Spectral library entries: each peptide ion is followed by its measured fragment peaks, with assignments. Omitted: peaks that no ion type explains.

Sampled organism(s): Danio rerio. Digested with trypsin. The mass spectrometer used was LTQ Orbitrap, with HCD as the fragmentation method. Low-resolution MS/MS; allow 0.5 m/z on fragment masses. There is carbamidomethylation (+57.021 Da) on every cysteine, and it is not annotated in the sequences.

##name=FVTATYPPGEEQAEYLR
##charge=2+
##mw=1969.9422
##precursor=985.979
  Ion m/z         I       ion
=============================
  1288.64       100       y11
  1289.71        42 y11 isotope
  1191.58        38       y10
   645.26        37     y11^2
   247.09        31        b2
   219.08        28        a2
   502.25        13    b5-H2O
  1094.65        13        y9
  1270.63        13   y11-H2O
   136.00        12 Y immonium
   330.15        12    b3-H2O
   348.15        11        b3
   175.10         9        y1
  1552.60         9       y13
  1095.60         8 y9 isotope
  1076.39         5    y9-H2O
  1037.32         4        y8
$$$$
Match confidence: 99%

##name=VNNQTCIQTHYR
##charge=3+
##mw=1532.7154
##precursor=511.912
  Ion m/z         I       ion
=============================
   704.32       100        y5
   718.33        96     y11^2
   539.87        72      y8^2
   576.30        71        y4
  1078.48        69        y8
   214.14        68        b2
   660.90        66     y10^2
   817.42        65        y6
   977.51        54        y7
   409.43        48      y6^2
   475.19        43        y3
   338.30        41        y2
   489.20        40      y7^2
  1079.44        37 y8 isotope
   603.70        35      y9^2
   175.19        35        y1
   978.48        31 y7 isotope
   197.12        28    b2-NH3
   818.46        24 y6 isotope
  1206.57         7        y9
  1059.50         6        b9
   959.59         6    y7-H2O
  1061.51         6    y8-NH3
  1189.57         4    y9-NH3
$$$$
Match confidence: 99%

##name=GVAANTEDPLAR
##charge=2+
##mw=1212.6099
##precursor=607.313
  Ion m/z         I       ion
=============================
   456.27       100        y4
   129.07        36        a2
   157.01        35        b2
   228.09        25        b3
   457.31        20 y4 isotope
   571.30        16        y5
   439.35        12    y4-NH3
   915.56        11        y8
   801.53        11        y7
  1057.49         7       y10
   700.28         6        y6
  1040.50         5   y10-NH3
   802.47         4 y7 isotope
$$$$
Match confidence: 99%

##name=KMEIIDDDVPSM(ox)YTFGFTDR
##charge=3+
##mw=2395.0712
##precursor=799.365
  Ion m/z         I       ion
=============================
   669.41       100     y11^2
  1059.46        92        b9
  1006.54        80        y8
   843.39        79        y7
   595.29        71        y5
  1060.42        66 b9 isotope
   960.43        62        b8
   742.41        52        y6
   845.40        49        b7
   961.50        44 b8 isotope
  1007.46        37 y8 isotope
   615.39        37        b5
   136.12        35 Y immonium
   175.15        29        y1
  1111.54        27     b19^2
   743.40        27 y6 isotope
   660.37        25 y11-H2O^2
  1153.47        23        y9
   596.26        23 y5 isotope
   298.13        22      y5^2
   372.18        17    b3-NH3
   157.08        16    y1-H2O
$$$$
Match confidence: 99%

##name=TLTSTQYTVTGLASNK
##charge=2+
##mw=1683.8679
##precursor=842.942
  Ion m/z         I       ion
=============================
   890.43       100        y9
  1053.59        78       y10
   187.19        66        a2
   690.29        61        y7
   215.22        58        b2
  1181.54        50       y11
  1282.65        50       y12
  1054.58        46 y10 isotope
   348.13        44        y3
  1283.81        31 y12 isotope
  1470.71        28       y14
   486.31        27    b5-H2O
  1369.65        24       y13
  1164.53        22   y11-NH3
  1370.72        19 y13 isotope
   147.07        18        y1
   385.18        18    b4-H2O
   789.44        18        y8
   589.34        17        y6
   261.12        17        y2
  1471.66        16 y14 isotope
  1035.54        15   y10-H2O
   243.12        13    y2-H2O
  1165.54        12 y11-NH3 isotope
$$$$
Match confidence: 99%

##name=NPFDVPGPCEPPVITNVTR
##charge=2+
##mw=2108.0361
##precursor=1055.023
  Ion m/z         I       ion
=============================
  1536.73       100       y14
   768.92        71     y14^2
   474.25        49        b4
  1537.80        46 y14 isotope
   996.53        43        y9
   573.31        31        b5
   556.18        20    b5-NH3
   997.52        18 y9 isotope
   545.36        18        a5
   818.76        14     y15^2
   691.99        13     y12^2
   590.27        11        y5
  1046.22         9 precursor-H2O^2
   475.15         9 b4 isotope
  1439.78         9       y13
   457.15         9    b4-NH3
   359.12         8        b3
   703.48         8        y6
   212.19         8        b2
   342.23         8    b3-NH3
   574.18         7 b5 isotope
  1382.78         6       y12
  1440.74         6 y13 isotope
   456.36         4    b4-H2O
   357.23         3    y3-H2O
$$$$
Match confidence: 99%